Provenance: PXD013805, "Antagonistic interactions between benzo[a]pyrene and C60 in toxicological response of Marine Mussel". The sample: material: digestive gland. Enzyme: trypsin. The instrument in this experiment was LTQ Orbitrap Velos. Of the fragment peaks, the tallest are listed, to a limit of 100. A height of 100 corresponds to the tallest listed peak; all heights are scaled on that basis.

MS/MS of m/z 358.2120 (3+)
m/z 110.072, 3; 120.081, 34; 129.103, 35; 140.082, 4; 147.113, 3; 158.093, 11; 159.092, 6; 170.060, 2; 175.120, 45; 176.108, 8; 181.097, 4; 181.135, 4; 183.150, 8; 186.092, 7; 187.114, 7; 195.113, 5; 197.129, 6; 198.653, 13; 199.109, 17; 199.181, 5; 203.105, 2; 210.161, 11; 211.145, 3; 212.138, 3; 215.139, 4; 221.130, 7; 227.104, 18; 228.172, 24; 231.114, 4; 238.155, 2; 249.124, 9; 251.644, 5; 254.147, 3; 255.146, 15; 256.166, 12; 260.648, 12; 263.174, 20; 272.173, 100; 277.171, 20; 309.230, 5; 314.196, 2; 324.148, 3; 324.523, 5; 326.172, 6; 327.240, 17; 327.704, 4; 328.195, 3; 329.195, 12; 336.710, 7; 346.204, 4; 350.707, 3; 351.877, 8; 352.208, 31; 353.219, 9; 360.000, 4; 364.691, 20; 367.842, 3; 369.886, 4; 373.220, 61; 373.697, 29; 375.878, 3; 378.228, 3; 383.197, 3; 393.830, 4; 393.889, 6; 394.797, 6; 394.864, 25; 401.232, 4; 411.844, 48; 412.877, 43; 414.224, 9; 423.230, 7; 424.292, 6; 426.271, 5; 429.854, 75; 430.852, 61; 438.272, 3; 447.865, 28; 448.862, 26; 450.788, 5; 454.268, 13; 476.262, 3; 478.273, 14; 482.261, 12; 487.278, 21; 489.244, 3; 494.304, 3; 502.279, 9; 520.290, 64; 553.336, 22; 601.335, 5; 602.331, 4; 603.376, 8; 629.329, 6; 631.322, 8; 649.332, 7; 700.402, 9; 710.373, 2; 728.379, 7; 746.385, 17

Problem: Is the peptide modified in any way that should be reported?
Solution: None to report.

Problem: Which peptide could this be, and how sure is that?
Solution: VKVPEFTPR
Confidence: 99%

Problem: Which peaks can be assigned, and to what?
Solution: 175.120 (y1); 272.173 (y2); 373.220 (y3); 187.114 (y3++); 520.290 (y4); 260.648 (y4++); 649.332 (y5); 746.385 (y6); 373.697 (y6++); 423.230 (y7++); 487.278 (y8++); 228.172 (b2); 327.240 (b3); 424.292 (b4); 553.336 (b5); 277.171 (b5++); 700.402 (b6); 350.707 (b6++); 401.232 (b7++); 158.093 (y1-NH3); 255.146 (y2-NH3); 502.279 (y4-H2O); 251.644 (y4-H2O++); 631.322 (y5-H2O); 728.379 (y6-H2O); 364.691 (y6-H2O++); 414.224 (y7-H2O++); 478.273 (y8-H2O++); 210.161 (b2-H2O); 211.145 (b2-NH3); 309.230 (b3-H2O); 352.208 (p-H2O+++); 181.097 (internal TP-H2O); 197.129 (internal VP); 199.109 (internal TP); 221.130 (internal FT-CO); 227.104 (internal PE); 231.114 (internal FT-H2O); 249.124 (internal FT); 326.172 (internal VPE); 454.268 (internal KVPE); 120.081 (F immonium)

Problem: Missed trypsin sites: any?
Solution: The peptide has 1, after K2.

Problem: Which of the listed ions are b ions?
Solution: b2, b3, b4, b5, b6 and b7.

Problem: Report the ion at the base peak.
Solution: That's y2 at m/z 272.173, in other words the last 2 residues (PR), charge 1+.

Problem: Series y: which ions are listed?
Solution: y1, y2, y3, y4, y5, y6, y7 and y8.